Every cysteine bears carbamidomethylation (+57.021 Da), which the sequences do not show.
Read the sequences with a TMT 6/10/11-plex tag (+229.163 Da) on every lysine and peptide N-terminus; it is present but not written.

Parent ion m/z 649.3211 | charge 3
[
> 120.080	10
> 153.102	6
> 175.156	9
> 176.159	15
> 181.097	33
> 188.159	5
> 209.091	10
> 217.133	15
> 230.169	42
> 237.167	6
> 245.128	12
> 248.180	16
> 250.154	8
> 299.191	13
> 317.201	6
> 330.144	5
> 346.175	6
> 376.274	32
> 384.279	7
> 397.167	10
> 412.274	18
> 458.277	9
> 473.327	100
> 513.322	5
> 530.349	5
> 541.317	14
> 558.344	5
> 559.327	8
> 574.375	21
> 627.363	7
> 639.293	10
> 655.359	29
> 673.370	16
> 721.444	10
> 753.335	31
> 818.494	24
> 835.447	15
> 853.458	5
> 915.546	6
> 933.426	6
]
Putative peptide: S[+79.9663]LENPT[+79.9663]PPFTPK (prob. 0.99)
Mods: phosphorylation on S1 and phosphorylation on T6; Chemical formula: C77[13C]8H136N16[15N]2O29P2; Theoretical neutral mass: 1944.9405 Da; Mass error: +0.5 ppm; Intensity explained: 67%; Cleavages seen: 9 of 11; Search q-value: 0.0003; Protein: Rho guanine nucleotide exchange factor 11 (ARHGEF11, O15085); Position in protein: 663-674; Taxon: Homo sapiens; Measured neutral mass: 1944.941 Da; Order not fixed by the main ion series: L2-E3, P5-T6
Fragment assignments: 473.327 y2 | 230.169 intact tag | 376.274 y1 | 753.335 b4 | 655.359 b4-H3PO4 | 818.494 y5 | 574.375 y3 | 412.274 b2-H3PO4 | 217.133 internal PF-CO | 541.317 b3-H3PO4 | 245.128 internal PF | 639.293 b3 | 721.444 y4 | 397.167 b1 | 120.080 immonium F | 458.277 y6 2+ | 237.167 y2 2+ | 933.426 b6-H3PO4 | 915.546 y6 | 346.175 internal PFT

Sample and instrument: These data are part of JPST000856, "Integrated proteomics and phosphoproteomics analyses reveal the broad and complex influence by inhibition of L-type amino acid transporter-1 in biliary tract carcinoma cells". Biological source: Homo sapiens. Experimental condition: strain: KKU-100; material: biliary tract cancer cells; extract: IMAC phosphopeptide enrichment. The proteins underwent trypsin digestion. Instrument: Q Exactive.